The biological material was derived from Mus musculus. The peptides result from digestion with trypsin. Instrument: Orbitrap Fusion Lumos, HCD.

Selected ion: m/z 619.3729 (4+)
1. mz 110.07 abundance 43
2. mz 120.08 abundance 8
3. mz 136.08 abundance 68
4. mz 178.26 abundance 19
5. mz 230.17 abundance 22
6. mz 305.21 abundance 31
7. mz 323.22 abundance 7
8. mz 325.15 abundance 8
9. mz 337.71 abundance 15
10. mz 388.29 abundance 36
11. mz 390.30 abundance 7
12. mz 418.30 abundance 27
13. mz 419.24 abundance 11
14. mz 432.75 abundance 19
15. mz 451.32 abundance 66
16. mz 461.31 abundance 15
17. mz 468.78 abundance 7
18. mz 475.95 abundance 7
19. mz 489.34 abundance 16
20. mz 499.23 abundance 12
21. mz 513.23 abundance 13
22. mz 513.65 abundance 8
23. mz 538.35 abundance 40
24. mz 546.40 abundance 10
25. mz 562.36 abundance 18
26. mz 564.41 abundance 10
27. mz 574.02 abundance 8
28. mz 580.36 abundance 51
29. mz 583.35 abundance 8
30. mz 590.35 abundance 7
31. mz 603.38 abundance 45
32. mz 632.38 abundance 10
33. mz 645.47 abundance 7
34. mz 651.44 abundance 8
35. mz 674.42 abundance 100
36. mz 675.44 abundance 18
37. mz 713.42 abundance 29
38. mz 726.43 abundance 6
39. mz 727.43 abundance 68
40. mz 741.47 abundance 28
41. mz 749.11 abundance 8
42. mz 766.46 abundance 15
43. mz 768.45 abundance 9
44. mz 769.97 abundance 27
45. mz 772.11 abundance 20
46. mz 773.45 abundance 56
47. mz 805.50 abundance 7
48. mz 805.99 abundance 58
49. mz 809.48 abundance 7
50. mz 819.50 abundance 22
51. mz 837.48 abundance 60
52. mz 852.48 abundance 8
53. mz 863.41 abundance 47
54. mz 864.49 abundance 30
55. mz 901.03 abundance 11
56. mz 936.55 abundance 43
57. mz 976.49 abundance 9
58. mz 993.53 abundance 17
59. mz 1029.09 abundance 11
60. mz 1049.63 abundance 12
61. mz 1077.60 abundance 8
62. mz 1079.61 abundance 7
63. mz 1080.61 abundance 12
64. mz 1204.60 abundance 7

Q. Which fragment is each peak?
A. y1 +K[+304.2071] at 451.32, y2 +E at 580.36, y3 +F at 727.43, y4 +H at 864.49, y4^2 at 432.75, y5 +E at 993.53, y6^2 +K[+304.2071] at 713.42, y6^3 at 475.95, y7^2 +I at 769.97, y7^3 at 513.65, y8^2 +V at 819.50, y9^2 +Y at 901.03, y10^4 +A at 468.78, y12^2 +AN at 1029.09, b1 +[+304.2071]-I at 418.30, b2 +A at 489.34, b3 +N at 603.38, b4 +A at 674.42, b5 +Y at 837.48, b6 +V at 936.55, b7 +I at 1049.63, b8^2 +K[+304.2071] at 741.47, b9^2 +E at 805.99, b10^3 +H at 583.35, b11^3 +F at 632.38, y2-H2O at 562.36, a1 at 390.30, a5 at 809.48, int IK[+304.2071] at 546.40, int VIK[+304.2071] at 645.47, int IK[+304.2071]E at 675.44, imm. H at 110.07, imm. F at 120.08, imm. Y at 136.08, cleaved tag at 305.21

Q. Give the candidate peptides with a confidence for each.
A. [+304.2071]-IANAYVIK[+304.2071]EHFEK[+304.2071]
Assignment confidence: 0.99